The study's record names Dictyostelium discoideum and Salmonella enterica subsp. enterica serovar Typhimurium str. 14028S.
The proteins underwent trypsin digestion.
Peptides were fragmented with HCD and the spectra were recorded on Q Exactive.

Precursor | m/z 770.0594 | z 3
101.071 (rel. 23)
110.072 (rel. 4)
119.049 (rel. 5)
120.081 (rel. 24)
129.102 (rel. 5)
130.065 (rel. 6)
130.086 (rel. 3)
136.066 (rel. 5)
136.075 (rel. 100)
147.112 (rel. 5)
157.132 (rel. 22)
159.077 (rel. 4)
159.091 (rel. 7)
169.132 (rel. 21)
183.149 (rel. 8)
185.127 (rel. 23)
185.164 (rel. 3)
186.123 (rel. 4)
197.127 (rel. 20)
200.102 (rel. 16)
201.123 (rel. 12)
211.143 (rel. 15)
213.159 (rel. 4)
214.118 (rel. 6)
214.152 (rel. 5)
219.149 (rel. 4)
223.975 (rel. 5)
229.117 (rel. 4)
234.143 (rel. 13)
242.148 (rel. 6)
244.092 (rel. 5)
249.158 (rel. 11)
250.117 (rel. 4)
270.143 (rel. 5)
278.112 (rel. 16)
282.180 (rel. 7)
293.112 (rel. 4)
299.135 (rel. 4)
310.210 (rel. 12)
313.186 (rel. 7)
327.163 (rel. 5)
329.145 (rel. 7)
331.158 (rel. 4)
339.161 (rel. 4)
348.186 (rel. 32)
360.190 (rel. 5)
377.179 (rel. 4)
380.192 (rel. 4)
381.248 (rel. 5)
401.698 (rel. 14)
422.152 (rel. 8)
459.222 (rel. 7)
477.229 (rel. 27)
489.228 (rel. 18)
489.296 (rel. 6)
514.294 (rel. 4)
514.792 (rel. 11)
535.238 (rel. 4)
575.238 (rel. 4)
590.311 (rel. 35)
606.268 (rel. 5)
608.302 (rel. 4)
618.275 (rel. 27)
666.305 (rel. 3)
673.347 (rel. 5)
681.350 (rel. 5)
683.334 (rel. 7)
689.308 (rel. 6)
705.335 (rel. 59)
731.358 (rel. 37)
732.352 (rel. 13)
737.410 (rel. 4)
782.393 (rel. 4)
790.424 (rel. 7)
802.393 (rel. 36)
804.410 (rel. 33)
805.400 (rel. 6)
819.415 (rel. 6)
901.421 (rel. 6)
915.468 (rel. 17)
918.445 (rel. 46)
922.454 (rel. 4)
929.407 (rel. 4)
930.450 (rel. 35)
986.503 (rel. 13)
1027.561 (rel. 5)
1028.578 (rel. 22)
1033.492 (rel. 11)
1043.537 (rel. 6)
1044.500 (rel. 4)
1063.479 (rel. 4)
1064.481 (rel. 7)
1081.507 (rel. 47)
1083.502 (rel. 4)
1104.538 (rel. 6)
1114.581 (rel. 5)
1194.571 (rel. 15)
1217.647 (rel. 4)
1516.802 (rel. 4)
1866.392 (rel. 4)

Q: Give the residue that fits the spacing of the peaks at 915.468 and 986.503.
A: Subtraction gives 71.035, which matches the residue mass of alanine (A) (71.037).

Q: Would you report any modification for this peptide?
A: Modifications to report: none.

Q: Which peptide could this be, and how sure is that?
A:
1. LAPVYEELAQLYNVDIENSK	99%

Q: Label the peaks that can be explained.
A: 147.112 [y1], 234.143 [y2], 348.186 [y3], 477.229 [y4], 590.311 [y5], 705.335 [y6], 804.410 [y7], 918.445 [y8], 1081.507 [y9], 185.127 [b2], 282.180 [b3], 381.248 [b4], 673.347 [b6], 802.393 [b7], 915.468 [b8], 986.503 [b9], 1114.581 [b10], 129.102 [y1-H2O], 130.086 [y1-NH3], 331.158 [y3-NH3], 459.222 [y4-H2O], 901.421 [y8-NH3], 1064.481 [y9-NH3], 157.132 [a2], 169.132 [int PV-CO], 186.123 [int NV-CO], 197.127 [int PV], 200.102 [int AQ], 201.123 [int DI-CO], 214.118 [int NV], 214.152 [int QL-CO], 229.117 [int DI], 242.148 [int QL], 244.092 [int EN], 250.117 [int YN-CO], 278.112 [int YN], 293.112 [int YE], 313.186 [int LAQ], 329.145 [int NVD], 360.190 [int PVY], 377.179 [int YNV], 422.152 [int YEE], 489.228 [int PVYE], 535.238 [int YEEL], 618.275 [int PVYEE], 731.358 [int PVYEEL], 101.071 [imm. Q], 136.075 [imm. Y]

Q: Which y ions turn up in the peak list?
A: y1, y2, y3, y4, y5, y6, y7, y8 and y9.

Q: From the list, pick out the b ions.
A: b2, b3, b4, b6, b7, b8, b9 and b10.

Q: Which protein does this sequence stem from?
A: Thioredoxin domain-containing protein (DDB_G0293378, Q54BW3, Dictyostelium discoideum), residues 57 to 76.

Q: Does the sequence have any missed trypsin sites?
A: Count: 0.